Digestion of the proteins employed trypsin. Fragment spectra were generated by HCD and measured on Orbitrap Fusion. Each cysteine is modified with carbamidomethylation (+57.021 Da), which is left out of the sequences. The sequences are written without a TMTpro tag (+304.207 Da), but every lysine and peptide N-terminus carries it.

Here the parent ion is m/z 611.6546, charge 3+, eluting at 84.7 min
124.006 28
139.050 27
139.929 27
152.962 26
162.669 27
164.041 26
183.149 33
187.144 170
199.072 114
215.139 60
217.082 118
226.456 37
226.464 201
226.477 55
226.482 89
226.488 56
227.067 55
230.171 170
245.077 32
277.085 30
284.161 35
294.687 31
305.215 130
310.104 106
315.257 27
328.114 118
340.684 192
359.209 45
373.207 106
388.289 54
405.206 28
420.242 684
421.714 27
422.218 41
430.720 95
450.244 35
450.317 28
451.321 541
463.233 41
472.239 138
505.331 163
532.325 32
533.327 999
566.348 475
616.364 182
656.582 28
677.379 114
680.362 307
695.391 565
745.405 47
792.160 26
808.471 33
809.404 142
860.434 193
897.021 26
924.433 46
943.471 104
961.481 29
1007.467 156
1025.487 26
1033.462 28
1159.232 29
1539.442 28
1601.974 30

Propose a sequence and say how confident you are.
- DIM[+15.9949]EDTIEDK, 0.99

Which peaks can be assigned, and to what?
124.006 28 unknown
139.050 27 unknown
139.929 27 unknown
152.962 26 unknown
162.669 27 unknown
164.041 26 unknown
183.149 33 unknown
187.144 170 int. TI-CO
199.072 114 int. DT-H2O
215.139 60 int. TI
217.082 118 int. DT
226.456 37 unknown
226.464 201 unknown
226.477 55 unknown
226.482 89 unknown
226.488 56 unknown
227.067 55 int. ED-H2O
230.171 170 unknown
245.077 32 int. ED
277.085 30 int. M[+15.9949]E
284.161 35 unknown
294.687 31 unknown
305.215 130 intact tag
310.104 106 unknown
315.257 27 unknown
328.114 118 unknown
340.684 192 unknown
359.209 45 unknown
373.207 106 unknown
388.289 54 unknown
405.206 28 unknown
420.242 684 b1
421.714 27 unknown
422.218 41 unknown
430.720 95 unknown
450.244 35 unknown
450.317 28 unknown
451.321 541 y1
463.233 41 unknown
472.239 138 unknown
505.331 163 a2
532.325 32 unknown
533.327 999 b2
566.348 475 y2
616.364 182 b3-CH4SO
656.582 28 unknown
677.379 114 y3-H2O
680.362 307 b3
695.391 565 y3
745.405 47 b4-CH4SO
792.160 26 unknown
808.471 33 y4
809.404 142 b4
860.434 193 b5-CH4SO
897.021 26 unknown
924.433 46 b5
943.471 104 unknown
961.481 29 b6-CH4SO
1007.467 156 b6-H2O
1025.487 26 b6
1033.462 28 unknown
1159.232 29 unknown
1539.442 28 unknown
1601.974 30 unknown

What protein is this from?
Syntaxin-binding protein 1 (Stxbp1, P61765), residues 484 to 493.

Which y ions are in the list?
y1, y2, y3 and y4.